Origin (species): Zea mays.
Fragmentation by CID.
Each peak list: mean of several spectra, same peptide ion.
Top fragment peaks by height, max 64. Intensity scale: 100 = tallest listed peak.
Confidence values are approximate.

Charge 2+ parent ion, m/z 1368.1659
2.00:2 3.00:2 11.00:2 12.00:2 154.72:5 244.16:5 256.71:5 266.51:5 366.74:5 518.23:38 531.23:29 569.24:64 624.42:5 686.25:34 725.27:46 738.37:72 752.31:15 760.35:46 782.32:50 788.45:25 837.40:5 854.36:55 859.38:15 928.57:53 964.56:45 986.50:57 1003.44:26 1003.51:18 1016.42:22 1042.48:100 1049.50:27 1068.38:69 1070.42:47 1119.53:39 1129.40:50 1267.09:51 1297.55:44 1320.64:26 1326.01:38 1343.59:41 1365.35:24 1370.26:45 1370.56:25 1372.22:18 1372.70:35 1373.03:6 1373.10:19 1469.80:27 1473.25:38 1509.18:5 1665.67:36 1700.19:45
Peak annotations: 788.45 y8, 752.31 b6, 1016.42 b8, 1343.59 b11
Putative peptide: NEWHNATYPMVPGHEIAGVVTEVGK
Conf.: about even